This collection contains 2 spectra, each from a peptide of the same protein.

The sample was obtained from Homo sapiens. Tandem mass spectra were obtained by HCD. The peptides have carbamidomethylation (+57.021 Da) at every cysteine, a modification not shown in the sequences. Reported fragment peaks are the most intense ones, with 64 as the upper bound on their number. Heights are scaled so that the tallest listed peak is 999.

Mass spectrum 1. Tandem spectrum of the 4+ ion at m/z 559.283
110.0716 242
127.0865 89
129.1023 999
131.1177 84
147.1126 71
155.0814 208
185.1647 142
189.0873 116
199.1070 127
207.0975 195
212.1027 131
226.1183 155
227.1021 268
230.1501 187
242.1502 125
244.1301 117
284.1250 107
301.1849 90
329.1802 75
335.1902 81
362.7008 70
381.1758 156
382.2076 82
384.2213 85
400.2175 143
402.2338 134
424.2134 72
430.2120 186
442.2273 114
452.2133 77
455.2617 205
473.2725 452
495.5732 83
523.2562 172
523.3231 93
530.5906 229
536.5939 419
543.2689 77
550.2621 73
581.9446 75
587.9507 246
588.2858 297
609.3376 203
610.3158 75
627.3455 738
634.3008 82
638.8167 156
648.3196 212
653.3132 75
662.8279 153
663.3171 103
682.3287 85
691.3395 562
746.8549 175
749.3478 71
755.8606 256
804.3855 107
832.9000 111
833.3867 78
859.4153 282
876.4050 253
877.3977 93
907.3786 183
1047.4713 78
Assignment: TKATAPGPEGGGTLHPNPTDKTS 0.99
Peak assignments: H immonium at 110.0716 | internal PG-CO at 127.0865 | internal PG at 155.0814 | y2-H2O at 189.0873 | internal PT at 199.1070 | y2 at 207.0975 | internal PN at 212.1027 | internal APG at 226.1183 | internal PE at 227.1021 | b2 at 230.1501 | internal DK at 244.1301 | internal GPE at 284.1250 | b3 at 301.1849 | internal GGTL at 329.1802 | y3 at 335.1902 | b8++ at 362.7008 | internal PGPE at 381.1758 | b4-H2O at 384.2213 | b4 at 402.2338 | y8++ at 430.2120 | internal PTDK at 442.2273 | b5-H2O at 455.2617 | b5 at 473.2725 | y16+++ at 536.5939 | y18+++ at 587.9507 | y18+++ 13C at 588.2858 | b7-H2O at 609.3376 | b7-NH3 at 610.3158 | b7 at 627.3455 | y6 at 648.3196 | y13++ at 662.8279 | y14-H2O++ at 682.3287 | y14++ at 691.3395 | y15-H2O++ at 746.8549 | y15++ at 755.8606 | y16++ at 804.3855 | y17++ at 832.9000 | y8 at 859.4153

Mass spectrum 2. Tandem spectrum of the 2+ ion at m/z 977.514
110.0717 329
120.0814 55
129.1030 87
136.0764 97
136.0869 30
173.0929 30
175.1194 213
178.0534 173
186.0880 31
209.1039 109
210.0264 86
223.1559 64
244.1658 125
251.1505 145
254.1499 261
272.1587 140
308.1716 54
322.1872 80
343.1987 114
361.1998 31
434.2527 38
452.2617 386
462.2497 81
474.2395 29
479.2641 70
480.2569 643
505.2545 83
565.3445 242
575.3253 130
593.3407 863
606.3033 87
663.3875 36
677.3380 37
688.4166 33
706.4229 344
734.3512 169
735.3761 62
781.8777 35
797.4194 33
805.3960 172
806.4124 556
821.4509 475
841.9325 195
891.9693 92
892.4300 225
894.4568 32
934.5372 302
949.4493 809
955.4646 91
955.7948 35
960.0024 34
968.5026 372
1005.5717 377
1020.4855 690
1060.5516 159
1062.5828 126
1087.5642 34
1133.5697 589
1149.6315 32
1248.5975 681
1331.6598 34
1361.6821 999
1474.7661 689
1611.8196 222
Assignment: ATVAHLLDLAGSAGATGSWR 0.99
Peak assignments: H immonium at 110.0717 | b2 at 173.0929 | y1 at 175.1194 | internal AH at 209.1039 | internal HL-CO at 223.1559 | a3 at 244.1658 | internal HL at 251.1505 | b3-H2O at 254.1499 | b3 at 272.1587 | internal VAH at 308.1716 | internal AHL at 322.1872 | b4 at 343.1987 | y2 at 361.1998 | a5 at 452.2617 | b5-H2O at 462.2497 | internal HLLD at 479.2641 | b5 at 480.2569 | y4 at 505.2545 | a6 at 565.3445 | b12++ at 575.3253 | b6 at 593.3407 | y5 at 606.3033 | y6 at 677.3380 | b7-H2O at 688.4166 | b7 at 706.4229 | y7 at 734.3512 | b18++ at 797.4194 | y8 at 805.3960 | y16++ at 806.4124 | b8 at 821.4509 | y17++ at 841.9325 | y9 at 892.4300 | b9 at 934.5372 | y10 at 949.4493 | p-H2O++ at 968.5026 | b10 at 1005.5717 | y11 at 1020.4855 | b11 at 1062.5828 | y12 at 1133.5697 | b12 at 1149.6315 | y13 at 1248.5975 | y14 at 1361.6821 | y15 at 1474.7661 | y16 at 1611.8196

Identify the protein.
Breast cancer anti-estrogen resistance protein 1 (BCAR1, P56945).

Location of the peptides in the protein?
ATVAHLLDLAGSAGATGSWR (472-491), TKATAPGPEGGGTLHPNPTDKTS (608-630).

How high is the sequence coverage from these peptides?
Covered: 43 of 870 residues = 5%.